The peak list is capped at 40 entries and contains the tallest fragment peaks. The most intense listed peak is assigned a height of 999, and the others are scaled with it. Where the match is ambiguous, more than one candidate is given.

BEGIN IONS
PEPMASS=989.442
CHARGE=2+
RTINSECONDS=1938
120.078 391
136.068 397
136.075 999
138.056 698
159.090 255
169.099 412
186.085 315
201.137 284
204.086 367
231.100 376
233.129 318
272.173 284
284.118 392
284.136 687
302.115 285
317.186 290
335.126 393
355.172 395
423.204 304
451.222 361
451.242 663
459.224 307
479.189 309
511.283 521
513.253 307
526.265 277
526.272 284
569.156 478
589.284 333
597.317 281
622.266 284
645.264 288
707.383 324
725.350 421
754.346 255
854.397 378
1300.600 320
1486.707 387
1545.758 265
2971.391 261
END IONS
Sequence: APWIEQEGPEYWDQET [probable, 90%]
Monoisotopic mass: 1976.8428 Da
Explained intensity: 32%
Protein match: HLA class I histocompatibility antigen, A alpha chain (HLA-A, P04439)
Species: Homo sapiens
Measured neutral mass: 1976.869 Da
Annotated peaks: imm. Y 136.075; imm. W 159.090; b2 169.099; y2-H2O 231.100; b3 355.172; internal PWIE 526.272; b5 597.317; b6-H2O 707.383; b6 725.350; b7 854.397; b11 1300.600; b12 1486.707

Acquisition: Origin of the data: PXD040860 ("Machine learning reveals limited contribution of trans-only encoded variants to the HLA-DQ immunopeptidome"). Sample organism: Homo sapiens. Recorded for this sample: run type: fraction series; strain: IHW09023; material: HLA-homozygous B lymphoblastoid cells; medium: RPMI with 15% fetal bovine serum and sodium pyruvate; extract: HLA-DQ-bound peptides (SPVL3 antibody affinity eluate); fraction: RP-HPLC fraction 24. Prep note: protease digestion skipped. Source instrument: TripleTOF 5600.